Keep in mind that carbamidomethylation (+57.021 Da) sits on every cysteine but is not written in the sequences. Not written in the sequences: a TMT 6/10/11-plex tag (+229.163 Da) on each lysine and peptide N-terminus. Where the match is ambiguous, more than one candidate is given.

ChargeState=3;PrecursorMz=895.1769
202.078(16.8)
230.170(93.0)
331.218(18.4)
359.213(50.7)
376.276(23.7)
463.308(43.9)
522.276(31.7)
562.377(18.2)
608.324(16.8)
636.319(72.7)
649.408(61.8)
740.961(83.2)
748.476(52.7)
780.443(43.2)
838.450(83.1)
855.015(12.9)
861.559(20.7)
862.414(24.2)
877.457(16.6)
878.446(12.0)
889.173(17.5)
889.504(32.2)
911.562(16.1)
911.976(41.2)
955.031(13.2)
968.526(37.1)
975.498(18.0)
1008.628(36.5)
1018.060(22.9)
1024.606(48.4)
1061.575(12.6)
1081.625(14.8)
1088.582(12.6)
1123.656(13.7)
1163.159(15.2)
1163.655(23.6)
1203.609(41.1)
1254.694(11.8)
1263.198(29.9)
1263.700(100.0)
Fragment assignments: 230.170 -> tag ion, 331.218 -> a1, 359.213 -> b1, 376.276 -> y1, 463.308 -> y2, 522.276 -> b2, 562.377 -> y3, 608.324 -> a3, 636.319 -> b3, 649.408 -> y4, 740.961 -> y9++, 748.476 -> y5, 838.450 -> b10++, 855.015 -> y11++, 861.559 -> y6, 862.414 -> b5, 889.173 -> precursor-H2O+++, 889.504 -> precursor-NH3+++, 911.562 -> y12++, 968.526 -> b12++, 975.498 -> b6, 1008.628 -> y7, 1018.060 -> b13++, 1024.606 -> y14++, 1061.575 -> b14++, 1081.625 -> y15++, 1088.582 -> b7, 1123.656 -> y8, 1163.159 -> y16++, 1163.655 -> y16++ iso1, 1203.609 -> b8
Candidate: EYNPELLDKDFIVSVSK
How sure: very strong
Modifications: only the fixed ones
Formula: C115[13C]12H202N23[15N]3O36
Calculated mass: 2682.5089 Da
Precursor mass error: +0.0 ppm
Cleavages seen: 15 of 16
Protein match: GTPase Obg (obg, A0A0N0ZXZ9)
Residues: 265-281

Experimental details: The sample originates from Chryseobacterium sp. P567. Recorded for this sample: strain: WX1; material: cells; time: 24 h; medium: doxycycline degradation medium. Protease for the digest: trypsin. Fragmentation: HCD; instrument: Orbitrap Exploris 480.